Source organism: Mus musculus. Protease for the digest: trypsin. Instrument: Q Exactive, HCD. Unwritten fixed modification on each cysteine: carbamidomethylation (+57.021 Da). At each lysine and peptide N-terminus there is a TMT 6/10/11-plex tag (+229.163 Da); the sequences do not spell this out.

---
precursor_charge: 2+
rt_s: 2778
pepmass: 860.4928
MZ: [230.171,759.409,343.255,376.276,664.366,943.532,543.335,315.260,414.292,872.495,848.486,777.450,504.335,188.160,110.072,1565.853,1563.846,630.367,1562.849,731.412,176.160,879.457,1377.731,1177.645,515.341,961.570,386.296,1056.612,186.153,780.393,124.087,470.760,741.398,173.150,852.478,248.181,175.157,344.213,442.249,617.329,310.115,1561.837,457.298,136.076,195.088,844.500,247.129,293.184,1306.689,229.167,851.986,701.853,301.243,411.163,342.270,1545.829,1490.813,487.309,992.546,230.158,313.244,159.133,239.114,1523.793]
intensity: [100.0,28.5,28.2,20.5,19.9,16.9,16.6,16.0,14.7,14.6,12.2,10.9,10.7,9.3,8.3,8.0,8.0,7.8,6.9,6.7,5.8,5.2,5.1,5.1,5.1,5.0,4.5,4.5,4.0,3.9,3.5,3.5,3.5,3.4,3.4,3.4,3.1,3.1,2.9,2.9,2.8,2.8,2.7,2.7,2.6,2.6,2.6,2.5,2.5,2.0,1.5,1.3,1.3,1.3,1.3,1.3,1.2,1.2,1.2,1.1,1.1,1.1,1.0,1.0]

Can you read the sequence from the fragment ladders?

Converting the precursor at m/z 860.4928 (2+) to neutral mass gives 1718.971 Da.

The y series is read from the C-terminus and starts from water plus a proton (19.018):
y1 376.276: +357.258 = K(+229.16)
y2 504.335: +128.059 = Q
y3 664.366: +160.031 = C(+57.02)
y4 777.450: +113.084 = L/I
y5 848.486: +71.036 = A
y6 961.570: +113.084 = L/I
y8 1177.645: +216.075 = possibly D + T, or E + S (order not shown)
y9 1306.689: +129.044 = E
y10 1377.731: +71.042 = A
Last y -> MH+ (whole peptide): 342.25 = L/I with the terminal +229.16

b series, read from the N-terminus, beginning at a proton (1.007):
b1 343.255: +342.248 = L/I with the terminal +229.16
b2 414.292: +71.037 = A
b3 543.335: +129.043 = E
b4 630.367: +87.032 = S
b5 759.409: +129.042 = E
b6 872.495: +113.086 = L/I
b7 943.532: +71.037 = A
b8 1056.612: +113.080 = L/I
Gap between the last b ion and the whole peptide (MH+, less water): 645.36 = a stretch that the mass alone does not identify

The sequence assigned to this spectrum is LAESEIALCQK, and its computed mass is 1718.964 Da. Note that the steps do not separate L from I.

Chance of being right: 99%
Peak identities: 230.171 = intact tag, 315.260 = a1, 343.255 = b1, 376.276 = y1, 386.296 = a2, 414.292 = b2, 487.309 = y2-NH3, 504.335 = y2, 515.341 = a3, 543.335 = b3, 630.367 = b4, 664.366 = y3, 731.412 = a5, 741.398 = b5-H2O, 759.409 = b5, 777.450 = y4, 844.500 = a6, 848.486 = y5, 872.495 = b6, 943.532 = b7, 961.570 = y6, 1056.612 = b8, 1177.645 = y8, 1306.689 = y9, 1377.731 = y10